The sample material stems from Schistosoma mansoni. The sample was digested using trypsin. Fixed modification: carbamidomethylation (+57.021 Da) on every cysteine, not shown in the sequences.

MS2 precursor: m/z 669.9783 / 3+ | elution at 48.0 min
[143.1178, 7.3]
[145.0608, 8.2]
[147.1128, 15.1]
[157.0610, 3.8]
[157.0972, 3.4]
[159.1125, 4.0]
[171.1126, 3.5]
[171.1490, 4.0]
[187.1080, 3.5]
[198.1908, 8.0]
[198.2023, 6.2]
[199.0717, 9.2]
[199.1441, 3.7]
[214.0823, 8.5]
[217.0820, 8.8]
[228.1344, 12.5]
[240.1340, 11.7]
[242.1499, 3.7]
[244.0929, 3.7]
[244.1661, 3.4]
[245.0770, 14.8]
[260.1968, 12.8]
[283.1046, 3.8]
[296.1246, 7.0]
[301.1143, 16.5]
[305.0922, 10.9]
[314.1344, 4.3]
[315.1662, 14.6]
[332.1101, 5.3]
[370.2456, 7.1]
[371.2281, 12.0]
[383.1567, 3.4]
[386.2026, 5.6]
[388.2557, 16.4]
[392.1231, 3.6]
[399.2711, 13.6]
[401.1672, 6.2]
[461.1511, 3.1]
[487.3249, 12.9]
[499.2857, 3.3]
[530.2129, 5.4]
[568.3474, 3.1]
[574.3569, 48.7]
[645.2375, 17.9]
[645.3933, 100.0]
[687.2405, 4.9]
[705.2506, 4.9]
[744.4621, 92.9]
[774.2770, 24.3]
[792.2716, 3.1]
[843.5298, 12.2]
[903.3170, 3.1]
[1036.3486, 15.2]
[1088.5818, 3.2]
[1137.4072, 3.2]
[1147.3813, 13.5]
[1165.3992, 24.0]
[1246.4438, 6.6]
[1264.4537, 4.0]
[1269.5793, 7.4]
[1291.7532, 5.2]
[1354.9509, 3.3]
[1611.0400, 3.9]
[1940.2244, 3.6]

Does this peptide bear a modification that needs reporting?
Nope.

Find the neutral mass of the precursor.
A neutral mass of 2006.913 Da follows from (m/z − 1.00728) × 3.

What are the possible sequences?
1. SGCSPSESEDEVVASVQLK	99%

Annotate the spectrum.
645.3933: y6 | 744.4621: y7 | 574.3569: y5 | 774.2770: b8-H2O | 1165.3992: b11 | 645.2375: internal PSESED | 388.2557: y3 | 1036.3486: b10 | 147.1128: y1 | 245.0770: internal ED | 315.1662: internal SVQ | 1147.3813: b11-H2O | 487.3249: y4 | 260.1968: y2 | 228.1344: internal VQ | 843.5298: y8 | 371.2281: y3-NH3 | 305.0922: b3 | 199.0717: internal SE-H2O | 217.0820: internal SE | 145.0608: b2 | 143.1178: internal VA-CO | 370.2456: y3-H2O | 296.1246: internal PSE-H2O | 1246.4438: b12-H2O | 401.1672: internal SPSE | 386.2026: internal ASVQ | 530.2129: internal PSESE | 332.1101: internal SED | 705.2506: b7 | 687.2405: b7-H2O | 314.1344: internal PSE | 159.1125: internal SV-CO | 171.1490: internal VV-CO | 1264.4537: b12 | 199.1441: internal VV | 242.1499: internal QL | 392.1231: b4 | 187.1080: internal SV | 171.1126: internal VA | 244.1661: y4 2+ | 1137.4072: a11 | 461.1511: internal ESED | 903.3170: b9-H2O